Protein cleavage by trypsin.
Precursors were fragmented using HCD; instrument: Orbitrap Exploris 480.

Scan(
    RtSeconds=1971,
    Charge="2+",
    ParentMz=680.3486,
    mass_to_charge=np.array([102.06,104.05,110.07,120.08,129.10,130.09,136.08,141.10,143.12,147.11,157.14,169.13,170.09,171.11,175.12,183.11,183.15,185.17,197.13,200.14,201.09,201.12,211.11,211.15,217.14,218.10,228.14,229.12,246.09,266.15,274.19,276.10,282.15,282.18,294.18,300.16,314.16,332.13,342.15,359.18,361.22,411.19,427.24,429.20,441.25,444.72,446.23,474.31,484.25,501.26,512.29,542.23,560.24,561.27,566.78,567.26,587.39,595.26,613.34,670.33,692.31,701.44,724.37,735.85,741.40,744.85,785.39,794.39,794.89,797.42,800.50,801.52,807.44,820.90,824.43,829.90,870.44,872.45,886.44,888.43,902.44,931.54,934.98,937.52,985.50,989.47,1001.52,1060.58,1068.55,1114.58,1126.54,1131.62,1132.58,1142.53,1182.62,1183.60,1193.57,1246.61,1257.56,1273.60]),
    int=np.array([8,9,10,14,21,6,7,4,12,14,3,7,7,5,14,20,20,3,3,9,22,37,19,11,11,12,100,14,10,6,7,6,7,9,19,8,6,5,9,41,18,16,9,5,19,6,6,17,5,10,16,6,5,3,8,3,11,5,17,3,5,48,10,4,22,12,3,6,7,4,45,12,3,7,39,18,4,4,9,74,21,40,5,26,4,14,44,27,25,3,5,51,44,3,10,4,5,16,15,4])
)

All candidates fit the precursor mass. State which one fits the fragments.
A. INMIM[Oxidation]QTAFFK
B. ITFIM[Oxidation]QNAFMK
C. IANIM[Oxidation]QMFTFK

INMIM[Oxidation]QTAFFK, listed as A.

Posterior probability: 0.99
Explained peaks: 147.11 (y1 +K), 294.18 (y2 +F), 441.25 (y3 +F), 512.29 (y4 +A), 613.34 (y5 +T), 741.40 (y6 +Q), 888.43 (y7 +M[Oxidation]), 444.72 (y7++), 1001.52 (y8 +I), 501.26 (y8++), 566.78 (y9++ +M), 1246.61 (y10 +N), 228.14 (b2 +IN), 359.18 (b3 +M), 129.10 (y1-H2O), 130.09 (y1-NH3), 724.37 (y6-NH3), 824.43 (y7-CH4SO), 937.52 (y8-CH4SO), 1068.55 (y9-CH4SO), 211.11 (b2-NH3), 342.15 (b3-NH3), 200.14 (a2), 104.05 (M immonium), 120.08 (F immonium)
Looks chimeric with: EVAEMVNIISVR (2+), giving 175.12 (y1), 274.19 (y2), 300.16 (b3), 361.22 (y3), 429.20 (b4), 474.31 (y4), 560.24 (b5), 587.39 (y5), 701.44 (y6), 800.50 (y7), 886.44 (b8), 931.54 (y8), 1060.58 (y9), 1131.62 (y10)